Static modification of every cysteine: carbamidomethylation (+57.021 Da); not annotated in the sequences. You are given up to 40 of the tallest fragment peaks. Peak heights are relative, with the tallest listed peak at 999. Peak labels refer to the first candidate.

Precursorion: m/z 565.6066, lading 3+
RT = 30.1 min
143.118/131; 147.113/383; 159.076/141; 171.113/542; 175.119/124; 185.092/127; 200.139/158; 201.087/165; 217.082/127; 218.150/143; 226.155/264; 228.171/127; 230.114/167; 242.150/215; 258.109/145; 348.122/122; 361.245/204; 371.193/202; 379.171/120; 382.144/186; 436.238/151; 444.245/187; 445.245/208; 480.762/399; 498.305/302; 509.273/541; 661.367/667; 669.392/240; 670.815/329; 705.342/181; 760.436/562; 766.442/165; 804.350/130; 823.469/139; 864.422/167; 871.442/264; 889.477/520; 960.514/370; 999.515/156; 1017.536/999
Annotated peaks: 147.113 (y1) | 159.076 (b2) | 226.155 (y2-H2O) | 230.114 (b3) | 669.392 (y7-H3PO4) | 766.442 (y8-H3PO4) | 864.422 (y8)
Best match: SAAAPSASSTPTAIAS(ph)PK
ID confidence: very likely
Mods: phosphorylation on S16 | Mass error: +3.3 ppm | Matched intensity: 15% | Backbone bonds with an ion: 4 of 17 | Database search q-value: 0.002 | From protein: Gamma-aminobutyric acid receptor subunit alpha-3 (Gabra3, P26049) | Position in protein: 418-435 | Taxon: Mus musculus | Precursor neutral mass: 1693.798 Da
Probably mixed in: LGAEVYHTLK, charge 2, m/z 565.82; its peaks: 171.113 (b2) | 242.150 (b3) | 361.245 (y3) | 371.193 (b4) | 498.305 (y4) | 661.367 (y5) | 760.436 (y6) | 889.477 (y7) | 960.514 (y8) | 1017.536 (y9)

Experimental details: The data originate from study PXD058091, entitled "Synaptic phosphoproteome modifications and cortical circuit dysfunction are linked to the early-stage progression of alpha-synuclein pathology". Organism of origin: Mus musculus. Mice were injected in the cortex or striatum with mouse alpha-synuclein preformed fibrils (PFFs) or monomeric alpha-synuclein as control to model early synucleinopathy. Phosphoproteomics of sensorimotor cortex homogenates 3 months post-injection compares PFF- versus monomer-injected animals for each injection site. Sample conditions: strain: C57; material: sensorimotor cortex homogenate; treatment: monomeric alpha-synuclein (control); time: 3 months post-injection; extract: phosphopeptide enrichment (PolyMAC). The proteins underwent trypsin digestion. Spectra were acquired by HCD fragmentation; the instrument was Orbitrap Fusion Lumos.